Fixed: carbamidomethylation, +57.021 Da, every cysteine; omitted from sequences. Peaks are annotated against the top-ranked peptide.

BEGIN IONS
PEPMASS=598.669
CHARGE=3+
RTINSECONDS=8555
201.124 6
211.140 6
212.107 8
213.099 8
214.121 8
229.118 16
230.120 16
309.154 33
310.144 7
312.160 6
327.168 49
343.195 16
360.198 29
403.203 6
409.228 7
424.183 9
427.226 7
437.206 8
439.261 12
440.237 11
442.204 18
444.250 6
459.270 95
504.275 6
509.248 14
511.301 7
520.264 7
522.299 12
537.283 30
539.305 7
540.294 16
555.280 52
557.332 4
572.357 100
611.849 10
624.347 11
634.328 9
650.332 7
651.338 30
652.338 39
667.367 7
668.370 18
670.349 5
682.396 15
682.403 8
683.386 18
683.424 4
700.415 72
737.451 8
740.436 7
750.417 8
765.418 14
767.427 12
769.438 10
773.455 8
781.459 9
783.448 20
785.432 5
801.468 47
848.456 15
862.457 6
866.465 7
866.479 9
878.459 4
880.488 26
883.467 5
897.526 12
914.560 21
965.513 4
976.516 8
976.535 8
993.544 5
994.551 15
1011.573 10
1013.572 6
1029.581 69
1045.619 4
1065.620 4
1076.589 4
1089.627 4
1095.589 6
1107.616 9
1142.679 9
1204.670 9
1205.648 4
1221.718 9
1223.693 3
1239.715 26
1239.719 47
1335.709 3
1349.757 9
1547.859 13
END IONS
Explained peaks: 201.124 a2, 214.121 int. VN, 229.118 b2, 327.168 int. PTQ, 360.198 y3, 427.226 b4, 439.261 int. PIDL, 459.270 y4, 555.280 b5, 572.357 y5, 611.849 y11-NH3²⁺, 634.328 b6-H2O, 652.338 b6, 668.370 int. PIDLTQ, 683.386 y6-NH3, 700.415 y6, 765.418 b7, 783.448 y14²⁺, 801.468 y7, 897.526 y8-NH3, 914.560 y8, 976.516 b9-NH3, 993.544 b9, 1011.573 y9-H2O, 1029.581 y9, 1076.589 b10-H2O, 1142.679 y10, 1221.718 y11-H2O, 1239.715 y11, 1335.709 b12, 1349.757 y12-H2O, 1547.859 y14-H2O
Likeliest peptide: IDPTQPIDLTQLVNAR
Probability: 99%
Bonds covered: 11 of 15 | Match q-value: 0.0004 | Residues whose order the peaks leave open: I1-D2, P3-T4, N14-R16

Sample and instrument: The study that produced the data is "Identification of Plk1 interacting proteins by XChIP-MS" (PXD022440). The sample under study is from Xenopus laevis. Formaldehyde cross-linked nuclei, sonication, immunoprecipitation with anti-Plk1 or pre-immune serum on protein A Sepharose, short SDS-PAGE, in-gel trypsin digestion; nanoRSLC C18 75 cm, 180 min gradient, TripleTOF 4600, DDA top 20 CID. The sample: material: chromatin immunoprecipitate from sperm nuclei replicated in egg extract; extract: formaldehyde cross-linked chromatin immunoprecipitation, in-gel tryptic digest. Proteolysis: trypsin. Instrument for these spectra: TripleTOF 4600.